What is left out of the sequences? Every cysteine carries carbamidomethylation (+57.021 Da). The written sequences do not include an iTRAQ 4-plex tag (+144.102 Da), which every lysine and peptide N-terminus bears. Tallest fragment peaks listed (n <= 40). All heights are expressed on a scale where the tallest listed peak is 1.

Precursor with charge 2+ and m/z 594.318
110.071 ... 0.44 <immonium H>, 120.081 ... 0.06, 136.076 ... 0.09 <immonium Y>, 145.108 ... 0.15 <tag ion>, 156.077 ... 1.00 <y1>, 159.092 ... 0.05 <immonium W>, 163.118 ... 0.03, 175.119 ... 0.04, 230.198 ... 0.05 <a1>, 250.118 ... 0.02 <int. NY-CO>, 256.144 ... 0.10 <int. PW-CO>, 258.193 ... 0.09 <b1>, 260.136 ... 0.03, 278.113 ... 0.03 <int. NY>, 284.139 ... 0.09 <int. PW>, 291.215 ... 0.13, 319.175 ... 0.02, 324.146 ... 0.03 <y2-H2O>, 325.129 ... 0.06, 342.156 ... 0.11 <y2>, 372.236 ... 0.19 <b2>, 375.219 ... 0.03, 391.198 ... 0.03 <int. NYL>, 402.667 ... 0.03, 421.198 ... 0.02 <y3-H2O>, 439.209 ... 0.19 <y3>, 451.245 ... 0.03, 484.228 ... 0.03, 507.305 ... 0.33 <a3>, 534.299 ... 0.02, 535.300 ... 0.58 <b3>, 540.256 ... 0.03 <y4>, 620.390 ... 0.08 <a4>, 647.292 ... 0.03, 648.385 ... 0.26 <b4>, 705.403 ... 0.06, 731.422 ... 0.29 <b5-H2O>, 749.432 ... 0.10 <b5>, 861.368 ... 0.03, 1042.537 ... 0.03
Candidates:
1) INYLTPWH (firm, 99%)
Molecular formula: C55[13C]3H82N13[15N]O13
Intensity explained: 87%
From protein: Sperm microtubule inner protein 8 (Spmip8, Q6IMH0)
Protein's organism: Mus musculus
Residues the ladder does not order: none

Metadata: Organism: Mus musculus. Sample details: material: sperm; itraq mix: Cmtm4 knockout and wild type. Digestion enzyme: trypsin. These spectra were measured on Q Exactive.